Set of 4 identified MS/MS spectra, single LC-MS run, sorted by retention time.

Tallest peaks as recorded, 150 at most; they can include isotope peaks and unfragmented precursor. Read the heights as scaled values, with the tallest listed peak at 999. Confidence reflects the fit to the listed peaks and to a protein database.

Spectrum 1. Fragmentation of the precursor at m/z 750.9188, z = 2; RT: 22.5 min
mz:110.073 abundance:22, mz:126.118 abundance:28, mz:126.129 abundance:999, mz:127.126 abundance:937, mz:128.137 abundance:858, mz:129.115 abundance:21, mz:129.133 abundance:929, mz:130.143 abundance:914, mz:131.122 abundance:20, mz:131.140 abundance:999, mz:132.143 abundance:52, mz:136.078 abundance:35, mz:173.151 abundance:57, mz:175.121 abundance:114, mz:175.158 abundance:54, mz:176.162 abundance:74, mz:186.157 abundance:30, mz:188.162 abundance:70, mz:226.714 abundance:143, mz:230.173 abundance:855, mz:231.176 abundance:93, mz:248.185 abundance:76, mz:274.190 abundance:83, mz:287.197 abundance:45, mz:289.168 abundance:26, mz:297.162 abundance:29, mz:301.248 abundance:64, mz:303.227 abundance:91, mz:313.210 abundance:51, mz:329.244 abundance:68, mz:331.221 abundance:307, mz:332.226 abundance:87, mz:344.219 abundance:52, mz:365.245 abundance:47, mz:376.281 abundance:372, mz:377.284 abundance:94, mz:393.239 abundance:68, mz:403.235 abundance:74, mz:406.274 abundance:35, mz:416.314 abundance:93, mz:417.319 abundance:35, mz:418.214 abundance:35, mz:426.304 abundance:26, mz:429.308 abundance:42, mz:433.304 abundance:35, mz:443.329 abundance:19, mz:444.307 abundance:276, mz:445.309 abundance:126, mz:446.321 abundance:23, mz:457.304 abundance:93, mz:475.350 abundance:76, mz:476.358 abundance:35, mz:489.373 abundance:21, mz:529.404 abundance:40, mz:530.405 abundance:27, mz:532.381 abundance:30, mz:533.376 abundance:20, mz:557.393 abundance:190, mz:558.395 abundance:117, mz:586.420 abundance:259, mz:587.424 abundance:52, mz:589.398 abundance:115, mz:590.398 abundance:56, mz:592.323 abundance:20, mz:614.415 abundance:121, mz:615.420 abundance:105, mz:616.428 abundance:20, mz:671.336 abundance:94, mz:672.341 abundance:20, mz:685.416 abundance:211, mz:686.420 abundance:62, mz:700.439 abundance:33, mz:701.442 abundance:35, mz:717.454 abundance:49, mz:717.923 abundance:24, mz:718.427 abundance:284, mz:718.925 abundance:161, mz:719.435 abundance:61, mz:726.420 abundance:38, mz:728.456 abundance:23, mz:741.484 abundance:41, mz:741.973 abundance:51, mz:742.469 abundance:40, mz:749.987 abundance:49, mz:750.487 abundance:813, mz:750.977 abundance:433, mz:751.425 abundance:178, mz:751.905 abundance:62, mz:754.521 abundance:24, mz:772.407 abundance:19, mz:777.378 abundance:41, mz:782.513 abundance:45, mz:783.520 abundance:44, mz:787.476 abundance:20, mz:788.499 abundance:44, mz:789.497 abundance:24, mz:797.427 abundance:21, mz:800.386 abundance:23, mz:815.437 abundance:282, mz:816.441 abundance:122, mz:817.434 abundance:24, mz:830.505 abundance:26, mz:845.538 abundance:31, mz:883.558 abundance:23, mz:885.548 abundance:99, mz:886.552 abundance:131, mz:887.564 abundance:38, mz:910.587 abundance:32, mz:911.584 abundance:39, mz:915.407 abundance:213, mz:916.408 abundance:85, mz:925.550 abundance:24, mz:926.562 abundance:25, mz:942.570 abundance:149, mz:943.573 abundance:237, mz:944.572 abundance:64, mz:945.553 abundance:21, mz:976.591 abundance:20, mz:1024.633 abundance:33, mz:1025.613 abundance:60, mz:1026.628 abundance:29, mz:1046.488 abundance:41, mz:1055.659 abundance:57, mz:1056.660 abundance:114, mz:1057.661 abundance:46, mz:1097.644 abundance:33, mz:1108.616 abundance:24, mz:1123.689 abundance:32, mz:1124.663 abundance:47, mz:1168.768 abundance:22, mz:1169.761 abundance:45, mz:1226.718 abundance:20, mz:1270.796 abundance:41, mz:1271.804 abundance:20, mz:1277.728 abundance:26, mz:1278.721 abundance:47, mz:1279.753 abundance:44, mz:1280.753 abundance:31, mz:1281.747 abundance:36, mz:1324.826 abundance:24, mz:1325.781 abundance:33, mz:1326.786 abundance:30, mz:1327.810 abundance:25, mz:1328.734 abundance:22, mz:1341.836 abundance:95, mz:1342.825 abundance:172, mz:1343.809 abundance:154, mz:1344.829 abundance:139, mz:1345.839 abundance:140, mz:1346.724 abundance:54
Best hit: (+229.16)-YYDEDPLK(+229.16) (fairly high)
Labelled peaks:
131.140,reporter
126.129,reporter
127.126,reporter
129.133,reporter
130.143,reporter
128.137,reporter
230.173,tag ion
376.281,y1+
586.420,y3+
915.407,b5+
377.284,y1+ isotope
671.336,b3+
231.176,tag ion isotope
916.408,b5+ isotope
393.239,b1+
132.143,reporter isotope
587.424,y3+ isotope
365.245,a1+
136.078,imm(Y)
701.442,y4+
126.118,reporter
830.505,y5+
1108.616,y7+
800.386,b4+
945.553,y6+
489.373,y2+
672.341,b3+ isotope
Probably co-isolated: (+229.16)-TILGPAQNVK(+229.16) (2+), giving b2+ 444.307, y2+ 475.350, b3+ 557.393, y3+ 589.398, b4+ 614.415, y4+ 717.454, b6+ 782.513, y5+ 788.499, y6+ 885.548, y7+ 942.570, y8+ 1055.659, b9+ 1123.689

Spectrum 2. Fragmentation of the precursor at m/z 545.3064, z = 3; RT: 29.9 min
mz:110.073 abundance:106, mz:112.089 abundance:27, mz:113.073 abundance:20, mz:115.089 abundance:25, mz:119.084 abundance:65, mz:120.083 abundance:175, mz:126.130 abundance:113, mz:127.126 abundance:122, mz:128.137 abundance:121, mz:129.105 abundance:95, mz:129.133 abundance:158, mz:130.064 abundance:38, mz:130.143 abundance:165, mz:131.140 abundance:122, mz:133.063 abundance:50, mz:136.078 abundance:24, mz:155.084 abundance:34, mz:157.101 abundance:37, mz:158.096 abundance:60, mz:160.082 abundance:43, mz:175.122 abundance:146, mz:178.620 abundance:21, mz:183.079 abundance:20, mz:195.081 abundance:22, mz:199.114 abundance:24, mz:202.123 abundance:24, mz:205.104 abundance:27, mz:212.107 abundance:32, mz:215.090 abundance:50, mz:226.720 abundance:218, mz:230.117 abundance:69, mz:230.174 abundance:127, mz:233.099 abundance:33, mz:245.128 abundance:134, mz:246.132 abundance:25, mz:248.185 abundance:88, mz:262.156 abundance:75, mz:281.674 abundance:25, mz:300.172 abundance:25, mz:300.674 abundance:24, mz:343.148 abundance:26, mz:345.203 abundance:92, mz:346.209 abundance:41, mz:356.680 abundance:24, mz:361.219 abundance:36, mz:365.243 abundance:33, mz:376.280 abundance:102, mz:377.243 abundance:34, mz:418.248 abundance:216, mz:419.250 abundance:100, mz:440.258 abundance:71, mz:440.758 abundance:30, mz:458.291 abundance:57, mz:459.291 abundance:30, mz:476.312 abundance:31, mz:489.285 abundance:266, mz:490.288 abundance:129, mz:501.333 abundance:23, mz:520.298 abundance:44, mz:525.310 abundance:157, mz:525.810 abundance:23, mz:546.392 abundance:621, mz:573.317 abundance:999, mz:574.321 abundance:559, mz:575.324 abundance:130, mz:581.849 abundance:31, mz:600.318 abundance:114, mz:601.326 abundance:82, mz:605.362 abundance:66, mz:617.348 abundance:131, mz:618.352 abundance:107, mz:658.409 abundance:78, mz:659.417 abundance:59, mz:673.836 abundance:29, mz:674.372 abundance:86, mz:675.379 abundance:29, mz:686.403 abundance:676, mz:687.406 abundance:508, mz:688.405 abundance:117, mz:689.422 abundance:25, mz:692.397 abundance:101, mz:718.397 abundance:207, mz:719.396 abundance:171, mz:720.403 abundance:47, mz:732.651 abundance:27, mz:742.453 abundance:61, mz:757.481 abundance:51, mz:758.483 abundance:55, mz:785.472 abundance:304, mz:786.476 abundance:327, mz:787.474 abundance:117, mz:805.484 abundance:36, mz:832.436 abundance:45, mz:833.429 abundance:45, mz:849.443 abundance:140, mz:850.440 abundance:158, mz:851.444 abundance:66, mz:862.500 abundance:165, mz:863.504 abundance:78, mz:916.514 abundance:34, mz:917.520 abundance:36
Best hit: (+229.16)-DIDLVMTQAGVSR (high)
Labelled peaks:
573.317,b3+
686.403,b4+
574.321,b3+ isotope
687.406,b4+ isotope
785.472,b5+
489.285,y5+
418.248,y4+
718.397,y7+
719.396,y7+ isotope
130.143,reporter
129.133,reporter
175.122,y1+
849.443,y8+
245.128,y2-NH3+
617.348,y6+
575.324,b3+ 2nd isotope
490.288,y5+ isotope
230.174,tag ion
131.140,reporter
127.126,reporter
128.137,reporter
688.405,b4+ 2nd isotope
600.318,y6-NH3+
126.130,reporter
618.352,y6+ isotope
419.250,y4+ isotope
129.105,internal-GV-CO
345.203,b1+
601.326,y6-NH3+ isotope
658.409,a4+
262.156,y2+
230.117,internal-TQ
158.096,y1-NH3+
659.417,a4+ isotope
458.291,b2+
757.481,a5+
215.090,internal-MT-H2O
720.403,y7+ 2nd isotope
346.209,b1+ isotope
157.101,internal-GV
917.520,b6+ isotope
916.514,b6+
233.099,internal-MT
212.107,internal-TQ-H2O
459.291,b2+ isotope
112.089,imm(R-NH3)
205.104,internal-MT-CO
300.172,y6-H2O++
246.132,y2-NH3+ isotope
202.123,internal-TQ-CO

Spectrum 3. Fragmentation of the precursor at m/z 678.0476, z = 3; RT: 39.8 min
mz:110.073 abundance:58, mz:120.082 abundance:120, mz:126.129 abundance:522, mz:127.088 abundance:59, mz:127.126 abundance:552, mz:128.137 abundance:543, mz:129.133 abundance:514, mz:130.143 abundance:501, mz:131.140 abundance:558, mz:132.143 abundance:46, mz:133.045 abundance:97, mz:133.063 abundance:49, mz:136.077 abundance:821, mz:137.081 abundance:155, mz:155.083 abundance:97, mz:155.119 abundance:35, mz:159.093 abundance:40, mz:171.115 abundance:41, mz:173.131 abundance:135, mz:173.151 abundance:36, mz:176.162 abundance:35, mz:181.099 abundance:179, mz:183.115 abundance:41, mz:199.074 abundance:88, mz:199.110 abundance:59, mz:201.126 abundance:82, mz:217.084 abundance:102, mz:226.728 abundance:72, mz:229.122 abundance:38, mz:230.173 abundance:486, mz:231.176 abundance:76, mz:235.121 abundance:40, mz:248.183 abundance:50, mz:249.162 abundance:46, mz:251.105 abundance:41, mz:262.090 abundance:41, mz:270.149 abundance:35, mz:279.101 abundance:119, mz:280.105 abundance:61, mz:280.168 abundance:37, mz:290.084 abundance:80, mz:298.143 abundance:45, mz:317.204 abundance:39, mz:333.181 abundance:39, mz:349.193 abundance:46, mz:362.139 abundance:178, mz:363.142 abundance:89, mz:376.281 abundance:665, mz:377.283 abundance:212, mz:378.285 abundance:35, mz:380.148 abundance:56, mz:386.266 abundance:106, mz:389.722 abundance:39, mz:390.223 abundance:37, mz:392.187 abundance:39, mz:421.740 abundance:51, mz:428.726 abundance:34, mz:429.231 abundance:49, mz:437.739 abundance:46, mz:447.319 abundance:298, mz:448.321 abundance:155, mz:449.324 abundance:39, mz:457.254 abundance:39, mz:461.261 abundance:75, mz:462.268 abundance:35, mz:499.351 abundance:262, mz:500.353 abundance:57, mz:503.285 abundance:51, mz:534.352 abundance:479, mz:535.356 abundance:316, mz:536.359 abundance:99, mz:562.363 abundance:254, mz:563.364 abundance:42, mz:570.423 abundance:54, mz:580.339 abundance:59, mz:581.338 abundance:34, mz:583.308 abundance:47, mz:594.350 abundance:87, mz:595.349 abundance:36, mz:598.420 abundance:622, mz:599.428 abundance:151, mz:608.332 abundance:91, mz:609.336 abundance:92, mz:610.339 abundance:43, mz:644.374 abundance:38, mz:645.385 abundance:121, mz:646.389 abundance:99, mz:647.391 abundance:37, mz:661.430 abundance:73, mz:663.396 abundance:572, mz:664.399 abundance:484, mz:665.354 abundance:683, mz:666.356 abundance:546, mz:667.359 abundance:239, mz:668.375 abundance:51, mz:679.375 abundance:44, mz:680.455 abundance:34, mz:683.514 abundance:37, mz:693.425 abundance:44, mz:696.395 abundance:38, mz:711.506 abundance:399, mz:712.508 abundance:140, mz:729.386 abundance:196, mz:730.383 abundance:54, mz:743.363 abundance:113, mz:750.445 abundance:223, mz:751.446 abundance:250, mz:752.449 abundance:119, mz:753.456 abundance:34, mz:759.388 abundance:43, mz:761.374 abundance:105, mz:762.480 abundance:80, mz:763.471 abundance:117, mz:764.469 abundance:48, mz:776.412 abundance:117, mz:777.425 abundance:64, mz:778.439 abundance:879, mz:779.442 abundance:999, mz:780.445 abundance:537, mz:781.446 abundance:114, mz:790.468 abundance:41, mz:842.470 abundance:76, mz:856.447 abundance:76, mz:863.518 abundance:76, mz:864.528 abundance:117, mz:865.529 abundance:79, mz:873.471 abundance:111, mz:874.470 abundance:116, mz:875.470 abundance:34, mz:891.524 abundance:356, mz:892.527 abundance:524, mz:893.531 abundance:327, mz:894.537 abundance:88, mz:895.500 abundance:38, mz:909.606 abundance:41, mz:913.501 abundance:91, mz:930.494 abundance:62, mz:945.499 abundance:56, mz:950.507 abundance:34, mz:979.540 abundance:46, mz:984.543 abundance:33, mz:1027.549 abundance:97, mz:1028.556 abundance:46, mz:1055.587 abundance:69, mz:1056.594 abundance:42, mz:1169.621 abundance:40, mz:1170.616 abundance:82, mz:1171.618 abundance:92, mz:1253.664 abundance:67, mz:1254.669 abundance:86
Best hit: (+229.16)-SSGFGLIYDTVESAK(+229.16) (high)
Labelled peaks:
778.439,b6+
136.077,imm(Y)
665.354,b5+
376.281,y1+
663.396,y4+
131.140,reporter
127.126,reporter
666.356,b5+ isotope
128.137,reporter
126.129,reporter
129.133,reporter
130.143,reporter
230.173,tag ion
664.399,y4+ isotope
534.352,y3+
891.524,b7+
535.356,y3+ isotope
447.319,y2+
667.359,b5+ 2nd isotope
750.445,a6+
377.283,y1+ isotope
362.139,internal-YDT-H2O
137.081,imm(Y) isotope
448.321,y2+ isotope
645.385,y4-H2O+
120.082,imm(F)
536.359,y3+ 2nd isotope
646.389,y4-H2O+ isotope
608.332,b4+
363.142,internal-YDT-H2O isotope
863.518,y6+
231.176,tag ion isotope
461.261,b3+
580.339,a4+
380.148,internal-YDT
132.143,reporter isotope
1169.621,b9+
449.324,y2+ 2nd isotope
317.204,b1+
392.187,internal-IYD
647.391,y4-H2O+ 2nd isotope
378.285,y1+ 2nd isotope
462.268,b3+ isotope
581.338,a4+ isotope

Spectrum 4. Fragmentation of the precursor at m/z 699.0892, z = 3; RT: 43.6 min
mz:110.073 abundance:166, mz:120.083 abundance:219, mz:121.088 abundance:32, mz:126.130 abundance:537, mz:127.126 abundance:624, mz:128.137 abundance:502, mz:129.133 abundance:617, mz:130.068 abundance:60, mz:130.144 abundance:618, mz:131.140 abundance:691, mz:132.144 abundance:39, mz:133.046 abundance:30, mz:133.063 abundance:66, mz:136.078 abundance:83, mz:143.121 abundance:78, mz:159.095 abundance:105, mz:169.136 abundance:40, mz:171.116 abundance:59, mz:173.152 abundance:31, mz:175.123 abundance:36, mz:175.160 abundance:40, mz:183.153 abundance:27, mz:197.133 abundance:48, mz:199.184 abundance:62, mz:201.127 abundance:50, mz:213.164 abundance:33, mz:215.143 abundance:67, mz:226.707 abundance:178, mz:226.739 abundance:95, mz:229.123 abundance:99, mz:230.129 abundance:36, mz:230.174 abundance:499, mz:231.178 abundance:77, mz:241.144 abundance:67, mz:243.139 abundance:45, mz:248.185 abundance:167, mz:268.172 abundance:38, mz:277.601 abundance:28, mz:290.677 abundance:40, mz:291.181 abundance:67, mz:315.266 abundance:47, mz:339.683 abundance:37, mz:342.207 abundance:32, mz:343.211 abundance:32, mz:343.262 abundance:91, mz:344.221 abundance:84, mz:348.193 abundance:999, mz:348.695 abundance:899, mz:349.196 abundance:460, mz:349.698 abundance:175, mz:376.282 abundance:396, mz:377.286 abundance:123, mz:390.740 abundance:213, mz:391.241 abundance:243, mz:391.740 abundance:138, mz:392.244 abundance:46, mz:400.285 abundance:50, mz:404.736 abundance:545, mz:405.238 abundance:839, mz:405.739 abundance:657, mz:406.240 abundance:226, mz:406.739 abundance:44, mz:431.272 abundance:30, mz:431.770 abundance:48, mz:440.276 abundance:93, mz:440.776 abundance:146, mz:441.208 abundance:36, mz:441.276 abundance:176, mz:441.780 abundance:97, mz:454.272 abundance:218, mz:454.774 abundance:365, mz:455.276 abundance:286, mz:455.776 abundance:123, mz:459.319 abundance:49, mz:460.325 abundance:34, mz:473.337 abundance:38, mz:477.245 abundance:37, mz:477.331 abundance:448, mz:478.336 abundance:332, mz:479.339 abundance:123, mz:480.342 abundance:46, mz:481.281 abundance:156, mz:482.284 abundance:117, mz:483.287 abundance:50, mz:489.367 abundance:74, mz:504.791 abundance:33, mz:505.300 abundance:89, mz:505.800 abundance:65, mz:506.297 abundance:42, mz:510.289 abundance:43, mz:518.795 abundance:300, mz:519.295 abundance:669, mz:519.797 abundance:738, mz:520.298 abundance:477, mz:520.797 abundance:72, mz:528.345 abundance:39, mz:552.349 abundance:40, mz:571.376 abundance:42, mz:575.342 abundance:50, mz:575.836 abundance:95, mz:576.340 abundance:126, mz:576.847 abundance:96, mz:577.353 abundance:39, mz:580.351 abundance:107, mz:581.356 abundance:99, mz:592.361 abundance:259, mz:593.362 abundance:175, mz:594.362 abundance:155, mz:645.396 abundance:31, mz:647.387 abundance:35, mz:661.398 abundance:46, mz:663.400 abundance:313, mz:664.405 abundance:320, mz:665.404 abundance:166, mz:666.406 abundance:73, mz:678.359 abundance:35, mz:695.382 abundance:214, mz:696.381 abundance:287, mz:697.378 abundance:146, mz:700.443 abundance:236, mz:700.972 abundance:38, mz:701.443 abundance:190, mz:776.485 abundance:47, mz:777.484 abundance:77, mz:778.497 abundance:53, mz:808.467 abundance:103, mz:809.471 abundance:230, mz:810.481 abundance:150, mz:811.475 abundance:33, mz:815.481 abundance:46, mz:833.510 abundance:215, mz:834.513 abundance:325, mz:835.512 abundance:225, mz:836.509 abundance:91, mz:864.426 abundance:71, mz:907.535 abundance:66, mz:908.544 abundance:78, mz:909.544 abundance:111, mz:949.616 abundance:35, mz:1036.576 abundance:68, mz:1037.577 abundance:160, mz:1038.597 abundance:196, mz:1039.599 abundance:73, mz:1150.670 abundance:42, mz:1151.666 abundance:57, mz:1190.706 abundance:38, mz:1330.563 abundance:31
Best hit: (+229.16)-NHVDLVELLGIADTK(+229.16) (high)
Labelled peaks:
348.193,b4++
348.695,b4++ isotope
131.140,reporter
127.126,reporter
130.144,reporter
129.133,reporter
404.736,b5++
126.130,reporter
128.137,reporter
230.174,tag ion
349.196,b4++ 2nd isotope
477.331,y2+
376.282,y1+
663.400,y4+
518.795,b7++
592.361,y3+
454.272,b6++
833.510,y6+
695.382,b4+
349.698,b4++ 3rd isotope
593.362,y3+ isotope
110.073,imm(H)
481.281,b2+
377.286,y1+ isotope
580.351,b3+
808.467,b5+
344.221,b1+
231.178,tag ion isotope
1036.576,b7+
241.144,b2++
907.535,b6+
575.342,b8++
459.319,y2-H2O+
776.485,y5+
290.677,b3++
132.144,reporter isotope
339.683,b4-NH3++
678.359,b4-NH3+
342.207,internal-LVE
645.396,y4-H2O+

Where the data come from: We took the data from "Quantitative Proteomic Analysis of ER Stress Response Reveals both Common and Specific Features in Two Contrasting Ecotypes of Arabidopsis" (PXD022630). Species of origin: Arabidopsis thaliana. Sample conditions: material: whole seedlings. Protease: trypsin. The instrument was Q Exactive, and the fragmentation method was HCD.